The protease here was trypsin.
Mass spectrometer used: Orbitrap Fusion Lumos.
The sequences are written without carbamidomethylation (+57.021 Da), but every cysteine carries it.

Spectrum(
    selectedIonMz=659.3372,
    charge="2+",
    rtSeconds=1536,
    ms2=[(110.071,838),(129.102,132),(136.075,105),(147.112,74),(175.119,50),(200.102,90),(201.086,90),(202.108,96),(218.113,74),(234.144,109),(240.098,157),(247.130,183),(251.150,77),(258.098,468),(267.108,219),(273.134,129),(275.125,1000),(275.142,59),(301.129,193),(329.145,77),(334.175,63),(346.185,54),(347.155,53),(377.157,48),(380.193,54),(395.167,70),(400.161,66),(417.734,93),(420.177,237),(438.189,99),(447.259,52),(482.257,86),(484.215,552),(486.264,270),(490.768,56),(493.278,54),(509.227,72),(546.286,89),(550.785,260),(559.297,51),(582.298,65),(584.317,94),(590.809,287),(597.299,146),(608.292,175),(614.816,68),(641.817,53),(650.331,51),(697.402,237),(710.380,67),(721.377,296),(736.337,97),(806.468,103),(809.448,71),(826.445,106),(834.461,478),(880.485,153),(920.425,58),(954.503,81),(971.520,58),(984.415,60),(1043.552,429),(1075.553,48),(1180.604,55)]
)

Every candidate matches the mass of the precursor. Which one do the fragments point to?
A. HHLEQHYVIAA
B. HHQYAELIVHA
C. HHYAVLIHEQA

C
Totals of matched b and y ions: 5 for A, 6 for B and 21 for C.

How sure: confident
Peak assignments: H immonium (110.071) | Y immonium (136.075) | y(2)-H2O+ (200.102) | y(2)-NH3+ (201.086) | y(2)+ (218.113) | a(2)+ (247.130) | internal-IH (251.150) | internal-HE (267.108) | internal-HY-CO (273.134) | b(2)+ (275.125) | internal-HY (301.129) | y(3)-H2O+ (329.145) | internal-YAV (334.175) | y(3)+ (347.155) | internal-HEQ-H2O (377.157) | internal-IHE (380.193) | internal-HEQ (395.167) | b(7)++ (417.734) | b(3)-H2O+ (420.177) | b(3)+ (438.189) | internal-YAVL (447.259) | y(4)+ (484.215) | b(8)++ (486.264) | internal-LIHE (493.278) | b(4)+ (509.227) | b(9)++ (550.785) | y(10)-NH3++ (582.298) | y(10)++ (590.809) | y(5)+ (597.299) | b(5)+ (608.292) | b(10)++ (614.816) | p-H2O++ (650.331) | y(6)+ (710.380) | b(6)+ (721.377) | a(7)+ (806.468) | y(7)+ (809.448) | b(7)+ (834.461) | y(8)+ (880.485) | b(8)+ (971.520) | y(9)+ (1043.552) | y(10)+ (1180.604)